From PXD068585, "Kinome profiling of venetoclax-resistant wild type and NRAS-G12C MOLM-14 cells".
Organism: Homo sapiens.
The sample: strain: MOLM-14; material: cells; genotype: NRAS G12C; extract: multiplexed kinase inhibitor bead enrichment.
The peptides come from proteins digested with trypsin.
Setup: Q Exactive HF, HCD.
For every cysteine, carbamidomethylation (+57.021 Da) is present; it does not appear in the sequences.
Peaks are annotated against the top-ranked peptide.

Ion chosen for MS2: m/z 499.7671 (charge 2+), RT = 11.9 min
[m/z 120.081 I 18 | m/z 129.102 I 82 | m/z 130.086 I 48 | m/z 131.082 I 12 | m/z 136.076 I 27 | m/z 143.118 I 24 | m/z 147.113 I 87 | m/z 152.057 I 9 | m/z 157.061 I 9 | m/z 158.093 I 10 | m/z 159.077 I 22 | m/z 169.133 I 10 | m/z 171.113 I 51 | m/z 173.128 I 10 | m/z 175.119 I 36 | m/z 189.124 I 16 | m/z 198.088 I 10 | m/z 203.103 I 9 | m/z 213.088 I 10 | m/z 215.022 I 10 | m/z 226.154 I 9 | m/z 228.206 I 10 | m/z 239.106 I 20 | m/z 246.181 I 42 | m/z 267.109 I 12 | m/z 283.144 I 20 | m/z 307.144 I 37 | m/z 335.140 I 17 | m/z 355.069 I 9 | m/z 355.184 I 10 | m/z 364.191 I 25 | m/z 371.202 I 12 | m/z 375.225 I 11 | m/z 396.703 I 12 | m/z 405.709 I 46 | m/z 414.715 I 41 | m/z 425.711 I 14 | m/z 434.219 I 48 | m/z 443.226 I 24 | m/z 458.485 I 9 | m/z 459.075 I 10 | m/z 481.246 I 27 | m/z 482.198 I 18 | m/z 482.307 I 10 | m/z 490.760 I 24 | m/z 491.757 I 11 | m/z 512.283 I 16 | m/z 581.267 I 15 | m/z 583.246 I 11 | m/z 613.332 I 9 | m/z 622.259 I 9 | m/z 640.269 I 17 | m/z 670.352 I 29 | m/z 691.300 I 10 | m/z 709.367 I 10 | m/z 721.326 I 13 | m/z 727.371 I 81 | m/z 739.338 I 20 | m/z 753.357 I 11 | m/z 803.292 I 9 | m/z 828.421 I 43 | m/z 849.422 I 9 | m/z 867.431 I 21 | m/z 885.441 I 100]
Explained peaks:
mz,ion
147.113,y1
246.181,y2
375.225,y3
512.283,y4
613.332,y5
670.352,y6
727.371,y7
364.191,y7^2+
828.421,y8
414.715,y8^2+
885.441,y9
443.226,y9^2+
171.113,b2
753.357,b8
129.102,y1-H2O
130.086,y1-NH3
709.367,y7-H2O
355.184,y7-H2O^2+
405.709,y8-H2O^2+
867.431,y9-H2O
434.219,y9-H2O^2+
143.118,a2
490.760,p-H2O^2+
131.082,internal GT-CO
159.077,internal GT
267.109,internal HE
Peptide call: LGTGGTHEVK
How sure: near certain
Modified residues: none
Molecular formula: C42H71N13O15
Mass error: +0.4 ppm
Intensity explained: 63%
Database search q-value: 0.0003
Order not shown by the fragments: none